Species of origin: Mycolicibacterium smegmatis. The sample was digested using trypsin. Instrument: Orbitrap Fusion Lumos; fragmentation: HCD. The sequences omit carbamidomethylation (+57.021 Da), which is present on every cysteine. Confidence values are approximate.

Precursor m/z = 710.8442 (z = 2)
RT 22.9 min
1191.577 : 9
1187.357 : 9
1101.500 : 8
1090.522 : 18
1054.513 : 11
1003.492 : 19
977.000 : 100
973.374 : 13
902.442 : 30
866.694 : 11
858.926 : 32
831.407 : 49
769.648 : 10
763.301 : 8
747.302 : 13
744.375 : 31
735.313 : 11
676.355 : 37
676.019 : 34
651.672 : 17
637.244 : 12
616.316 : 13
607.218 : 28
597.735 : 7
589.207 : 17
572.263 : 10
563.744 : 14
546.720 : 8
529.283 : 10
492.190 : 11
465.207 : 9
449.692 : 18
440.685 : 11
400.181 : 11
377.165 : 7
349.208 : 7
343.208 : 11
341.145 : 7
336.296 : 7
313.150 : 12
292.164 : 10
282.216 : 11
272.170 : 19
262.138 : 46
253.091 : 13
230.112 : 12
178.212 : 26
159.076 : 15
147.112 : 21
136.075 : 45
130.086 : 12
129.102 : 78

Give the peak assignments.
{"y2+": 272.170, "y3+": 343.208, "y4+": 529.283, "y5+": 616.316, "y7+": 744.375, "y8+": 831.407, "y9+": 902.442, "y10+": 1003.492, "y11+": 1090.522, "y12+": 1191.577, "b2+": 159.076, "b3+": 230.112, "b4-H2O+": 313.150, "b5-H2O+": 400.181, "b7-H2O+": 572.263}

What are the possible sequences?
{"TGATSTASGASWAPR": 0.99}

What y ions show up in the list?
y2, y3, y4, y5, y7, y8, y9, y10, y11 and y12.

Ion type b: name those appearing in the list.
b2 and b3.

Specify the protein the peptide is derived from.
Glutamine synthetase, type III (glnT, A0R5P1), residues 297 to 311.